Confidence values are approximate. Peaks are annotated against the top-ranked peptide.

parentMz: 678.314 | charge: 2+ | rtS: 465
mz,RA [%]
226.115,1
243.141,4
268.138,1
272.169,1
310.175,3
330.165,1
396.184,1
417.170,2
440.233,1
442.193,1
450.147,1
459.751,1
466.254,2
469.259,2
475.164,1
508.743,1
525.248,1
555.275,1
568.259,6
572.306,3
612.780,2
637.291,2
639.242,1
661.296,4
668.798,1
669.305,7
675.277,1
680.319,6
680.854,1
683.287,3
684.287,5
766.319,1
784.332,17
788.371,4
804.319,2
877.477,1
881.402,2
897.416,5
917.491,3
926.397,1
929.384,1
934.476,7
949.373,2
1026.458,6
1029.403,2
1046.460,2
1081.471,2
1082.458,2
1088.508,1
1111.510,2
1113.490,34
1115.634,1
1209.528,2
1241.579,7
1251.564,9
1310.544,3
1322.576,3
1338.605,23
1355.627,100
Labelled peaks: 310.175 [y(2)+], 568.259 [y(4)+], 683.287 [y(5)+], 784.332 [y(6)+], 897.416 [y(7)+], 1026.458 [y(8)+], 1113.490 [y(9)+], 1241.579 [y(10)+], 243.141 [b(2)+], 572.306 [b(5)+], 788.371 [b(7)+], 1046.460 [b(9)+], 1209.528 [b(10)+], 766.319 [y(6)-H2O+], 612.780 [y(10)-NH3++], 226.115 [b(2)-NH3+], 442.193 [b(4)-NH3+], 555.275 [b(5)-NH3+], 669.305 [precursor-H2O++], 1355.627 [precursor+], 330.165 [int. SEI], 475.164 [int. TDEE]
Proposed peptides:
1) NKSEITDEEYK [99%]
Modified residues: none
Formula: C57H90N14O24
Calculated monoisotopic mass: 1354.6252 Da
Intensity explained: 67%
Neutral mass: 1354.613 Da

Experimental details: Proteins were cut into peptides with trypsin. Source instrument: timsTOF Pro.